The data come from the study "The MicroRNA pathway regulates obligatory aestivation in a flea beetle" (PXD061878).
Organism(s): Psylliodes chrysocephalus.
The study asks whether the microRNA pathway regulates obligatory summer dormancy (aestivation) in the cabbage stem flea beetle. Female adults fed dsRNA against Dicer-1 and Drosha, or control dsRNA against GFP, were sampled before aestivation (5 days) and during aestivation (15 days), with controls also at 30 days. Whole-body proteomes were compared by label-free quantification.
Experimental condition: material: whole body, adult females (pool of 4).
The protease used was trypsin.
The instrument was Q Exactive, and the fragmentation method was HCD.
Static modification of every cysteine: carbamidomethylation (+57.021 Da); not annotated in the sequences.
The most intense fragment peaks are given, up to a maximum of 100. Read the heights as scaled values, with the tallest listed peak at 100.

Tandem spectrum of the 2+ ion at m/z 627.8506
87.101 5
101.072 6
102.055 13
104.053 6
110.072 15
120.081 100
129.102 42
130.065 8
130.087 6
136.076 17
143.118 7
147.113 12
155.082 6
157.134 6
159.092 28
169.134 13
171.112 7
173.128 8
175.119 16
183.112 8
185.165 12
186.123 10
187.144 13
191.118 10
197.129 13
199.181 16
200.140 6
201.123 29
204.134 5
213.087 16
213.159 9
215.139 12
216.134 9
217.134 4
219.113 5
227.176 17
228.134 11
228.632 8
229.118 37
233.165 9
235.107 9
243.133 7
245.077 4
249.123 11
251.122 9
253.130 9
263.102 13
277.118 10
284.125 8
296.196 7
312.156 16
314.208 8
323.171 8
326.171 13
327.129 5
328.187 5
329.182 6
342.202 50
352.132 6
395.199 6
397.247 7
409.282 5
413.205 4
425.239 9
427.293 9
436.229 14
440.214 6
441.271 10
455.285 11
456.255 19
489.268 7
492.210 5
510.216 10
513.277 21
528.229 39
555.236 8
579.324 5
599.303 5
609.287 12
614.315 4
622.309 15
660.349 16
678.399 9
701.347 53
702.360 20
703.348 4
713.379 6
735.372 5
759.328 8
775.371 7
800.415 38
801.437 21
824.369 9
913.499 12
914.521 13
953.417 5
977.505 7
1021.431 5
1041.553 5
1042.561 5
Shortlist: {"LDLIVPDNLDK": "99%"}
Bond coverage: 6 of 10
Fragment annotation:
m/z 129.102: y1-H2O
m/z 130.087: y1-NH3
m/z 147.113: y1
m/z 201.123: a2
m/z 229.118: b2
m/z 312.156: int VPD
m/z 314.208: a3
m/z 327.129: int PDN
m/z 342.202: b3
m/z 425.239: int IVPD
m/z 427.293: a4
m/z 440.214: int PDNL
m/z 441.271: int DLIV
m/z 455.285: b4
m/z 489.268: y4
m/z 701.347: y6
m/z 800.415: y7
m/z 913.499: y8